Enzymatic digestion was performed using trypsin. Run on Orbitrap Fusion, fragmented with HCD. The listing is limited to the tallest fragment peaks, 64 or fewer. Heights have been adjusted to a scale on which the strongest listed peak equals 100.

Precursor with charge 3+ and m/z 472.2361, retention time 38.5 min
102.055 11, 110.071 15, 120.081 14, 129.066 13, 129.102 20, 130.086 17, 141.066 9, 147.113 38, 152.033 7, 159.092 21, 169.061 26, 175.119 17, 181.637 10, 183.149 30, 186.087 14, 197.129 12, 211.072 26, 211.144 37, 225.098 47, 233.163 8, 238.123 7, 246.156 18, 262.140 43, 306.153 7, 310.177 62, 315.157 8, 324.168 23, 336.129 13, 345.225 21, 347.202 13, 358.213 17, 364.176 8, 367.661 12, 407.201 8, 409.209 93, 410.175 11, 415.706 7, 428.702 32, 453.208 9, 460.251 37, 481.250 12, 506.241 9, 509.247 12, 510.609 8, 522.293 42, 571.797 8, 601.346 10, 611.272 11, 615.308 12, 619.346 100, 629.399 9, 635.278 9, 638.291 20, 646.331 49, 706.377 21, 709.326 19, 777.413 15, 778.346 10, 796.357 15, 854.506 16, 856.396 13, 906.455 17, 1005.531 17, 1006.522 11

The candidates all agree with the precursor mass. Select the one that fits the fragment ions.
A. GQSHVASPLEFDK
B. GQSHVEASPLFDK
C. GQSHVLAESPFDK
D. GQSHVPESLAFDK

The answer is B, GQSHVEASPLFDK. How many b and y ions does each candidate match? 10 for A, 18 for B, 10 for C and 10 for D.

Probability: 99%
Labelled peaks: 102.055 imm E; 110.071 imm H; 120.081 imm F; 129.102 y1-H2O; 130.086 y1-NH3; 147.113 y1; 169.061 b2-NH3; 183.149 int PL-CO; 186.087 b2; 211.144 int PL; 225.098 int SH; 262.140 y2; 306.153 int SHV-H2O; 310.177 y5 2+; 324.168 int SHV; 358.213 int PLF; 409.209 y3; 410.175 b4; 453.208 int SHVE; 481.250 a5; 509.247 b5; 522.293 y4; 571.797 y10 2+; 615.308 y11 2+; 619.346 y5; 638.291 b6; 706.377 y6; 709.326 b7; 777.413 y7; 778.346 b8-H2O; 796.357 b8; 906.455 y8; 1005.531 y9